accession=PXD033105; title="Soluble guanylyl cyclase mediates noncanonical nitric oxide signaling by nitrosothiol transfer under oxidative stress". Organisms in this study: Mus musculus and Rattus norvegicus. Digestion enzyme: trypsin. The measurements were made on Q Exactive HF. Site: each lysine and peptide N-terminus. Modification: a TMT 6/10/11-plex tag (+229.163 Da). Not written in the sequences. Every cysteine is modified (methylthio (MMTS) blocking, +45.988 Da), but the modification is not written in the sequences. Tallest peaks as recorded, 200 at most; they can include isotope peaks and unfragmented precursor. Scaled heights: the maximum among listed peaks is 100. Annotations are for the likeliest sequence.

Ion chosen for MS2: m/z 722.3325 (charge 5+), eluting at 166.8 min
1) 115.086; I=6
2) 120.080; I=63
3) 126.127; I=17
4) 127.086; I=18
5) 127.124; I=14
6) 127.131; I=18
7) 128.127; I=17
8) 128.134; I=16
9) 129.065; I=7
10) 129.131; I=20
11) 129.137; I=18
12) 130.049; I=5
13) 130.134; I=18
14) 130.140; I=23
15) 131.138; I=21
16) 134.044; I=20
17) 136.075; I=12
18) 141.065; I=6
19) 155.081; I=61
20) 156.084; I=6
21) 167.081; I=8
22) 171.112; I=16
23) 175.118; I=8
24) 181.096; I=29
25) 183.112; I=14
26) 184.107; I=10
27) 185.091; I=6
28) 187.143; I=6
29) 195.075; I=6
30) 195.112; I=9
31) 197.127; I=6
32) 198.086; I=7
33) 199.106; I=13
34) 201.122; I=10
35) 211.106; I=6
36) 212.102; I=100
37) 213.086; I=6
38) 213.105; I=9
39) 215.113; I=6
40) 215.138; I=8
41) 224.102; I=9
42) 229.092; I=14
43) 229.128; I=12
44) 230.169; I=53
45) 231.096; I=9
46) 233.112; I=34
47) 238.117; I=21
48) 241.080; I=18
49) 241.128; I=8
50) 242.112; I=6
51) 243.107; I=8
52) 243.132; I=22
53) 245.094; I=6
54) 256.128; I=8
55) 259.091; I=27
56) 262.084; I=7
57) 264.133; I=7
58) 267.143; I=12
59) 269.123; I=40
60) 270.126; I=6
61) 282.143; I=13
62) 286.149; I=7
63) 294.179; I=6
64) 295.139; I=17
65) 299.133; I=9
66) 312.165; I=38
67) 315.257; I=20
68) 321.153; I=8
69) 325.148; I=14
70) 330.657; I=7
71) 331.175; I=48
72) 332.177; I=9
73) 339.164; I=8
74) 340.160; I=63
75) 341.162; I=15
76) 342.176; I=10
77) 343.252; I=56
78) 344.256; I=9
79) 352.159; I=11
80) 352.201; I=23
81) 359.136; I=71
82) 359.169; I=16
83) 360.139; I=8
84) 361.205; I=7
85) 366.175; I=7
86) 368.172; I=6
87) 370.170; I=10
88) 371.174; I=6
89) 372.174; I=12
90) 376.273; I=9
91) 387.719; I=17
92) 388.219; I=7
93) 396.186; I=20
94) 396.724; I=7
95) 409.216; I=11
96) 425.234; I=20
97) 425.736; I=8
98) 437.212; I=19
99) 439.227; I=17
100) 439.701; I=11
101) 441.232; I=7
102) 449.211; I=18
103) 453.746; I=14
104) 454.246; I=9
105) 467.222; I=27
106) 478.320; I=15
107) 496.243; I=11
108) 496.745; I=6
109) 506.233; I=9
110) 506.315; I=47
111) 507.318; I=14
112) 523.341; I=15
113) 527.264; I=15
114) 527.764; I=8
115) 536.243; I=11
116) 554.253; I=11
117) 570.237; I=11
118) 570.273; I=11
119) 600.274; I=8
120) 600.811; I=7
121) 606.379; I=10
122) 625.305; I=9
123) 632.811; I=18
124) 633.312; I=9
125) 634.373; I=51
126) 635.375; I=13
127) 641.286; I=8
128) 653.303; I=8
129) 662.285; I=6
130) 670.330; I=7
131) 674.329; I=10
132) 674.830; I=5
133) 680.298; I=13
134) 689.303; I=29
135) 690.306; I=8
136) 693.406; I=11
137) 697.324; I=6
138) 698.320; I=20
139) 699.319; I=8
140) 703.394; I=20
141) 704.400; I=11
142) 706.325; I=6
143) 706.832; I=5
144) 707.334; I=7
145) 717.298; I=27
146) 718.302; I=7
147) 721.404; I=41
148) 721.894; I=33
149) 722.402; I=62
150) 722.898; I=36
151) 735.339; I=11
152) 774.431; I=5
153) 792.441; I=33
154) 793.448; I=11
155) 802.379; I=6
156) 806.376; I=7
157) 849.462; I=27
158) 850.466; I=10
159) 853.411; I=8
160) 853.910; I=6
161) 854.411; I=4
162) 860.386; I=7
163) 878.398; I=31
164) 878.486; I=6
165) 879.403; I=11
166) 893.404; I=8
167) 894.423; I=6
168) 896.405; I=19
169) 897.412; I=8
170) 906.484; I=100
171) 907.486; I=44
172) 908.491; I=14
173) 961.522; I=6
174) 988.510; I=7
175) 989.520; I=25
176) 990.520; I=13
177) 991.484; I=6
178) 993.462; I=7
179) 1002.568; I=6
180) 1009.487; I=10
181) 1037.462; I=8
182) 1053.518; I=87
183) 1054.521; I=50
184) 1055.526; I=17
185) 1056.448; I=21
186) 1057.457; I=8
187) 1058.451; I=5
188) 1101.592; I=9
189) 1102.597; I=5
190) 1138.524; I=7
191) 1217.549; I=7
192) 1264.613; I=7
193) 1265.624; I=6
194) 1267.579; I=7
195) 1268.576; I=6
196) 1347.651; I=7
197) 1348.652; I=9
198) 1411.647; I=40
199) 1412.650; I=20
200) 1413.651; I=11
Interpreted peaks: 134.044 y(1) +D, 233.112 y(2) +V, 802.379 y(7), 343.252 b(1) +L, 506.315 b(2) +Y, 634.373 b(3) +Q, 792.441 b(5) +SA, 849.462 b(6) +G, 906.484 b(7) +G, 1053.518 b(8) +M[+15.9949], 1264.613 b(11) +PGG, 1411.647 b(12) +M[+15.9949], 703.394 b(4)-H2O, 774.431 b(5)-H2O, 989.520 b(8)-CH4SO, 1347.651 b(12)-CH4SO, 315.257 a(1), 478.320 a(2), 606.379 a(3), 878.486 a(7), 212.102 internal PGG, 224.102 internal PSG-H2O, 238.117 internal GPT-H2O, 242.112 internal PSG, 243.107 internal GGGA, 256.128 internal GPT, 262.084 internal GGM[+15.9949], 264.133 internal PPS-H2O, 269.123 internal PGGG, 282.143 internal PPS, 299.133 internal PSGG, 339.164 internal PPSG, 340.160 internal PGGGA, 359.136 internal GGM[+15.9949]P, 359.169 internal PGGF, 370.170 internal PSGGA, 372.174 internal IEE, 396.186 internal PPSGG, 437.212 internal PGGGAP, 441.232 internal PTIE, 467.222 internal PPSGGA, 570.273 internal PTIEE, 120.080 imm. F, 136.075 imm. Y, 230.169 tag ion, 126.127 reporter ion, 127.124 reporter ion, 127.131 reporter ion, 128.127 reporter ion, 128.134 reporter ion, 129.131 reporter ion, 129.137 reporter ion, 130.134 reporter ion, 130.140 reporter ion, 131.138 reporter ion, 213.105 internal PGG iso1, 270.126 internal PGGG iso1, 341.162 internal PGGGA iso1, 344.256 b(1) iso1, 360.139 internal GGM[+15.9949]P iso1, 507.318 b(2) iso1, 635.375 b(3) iso1, 704.400 b(4)-H2O iso1, 793.448 b(5) iso1, 850.466 b(6) iso1, 907.486 b(7) iso1, 908.491 b(7) iso2, 990.520 b(8)-CH4SO iso1, 1054.521 b(8) iso1, 1055.526 b(8) iso2, 1265.624 b(11) iso1, 1348.652 b(12)-CH4SO iso1, 1412.650 b(12) iso1, 1413.651 b(12) iso2
Leading candidate: LYQSAGGM[+15.9949]PGGM[+15.9949]PGGFPGGGAPPSGGASSGPTIEEVD
Assignment confidence: 0.90
Modifications: oxidation on M8 and oxidation on M12
Matched intensity: 52%
Bonds covered: 12 of 36
Observed mass: 3606.626 Da
Order not fixed by the main ion series: S4-A5, P9-G11, P13-G30, P31-E35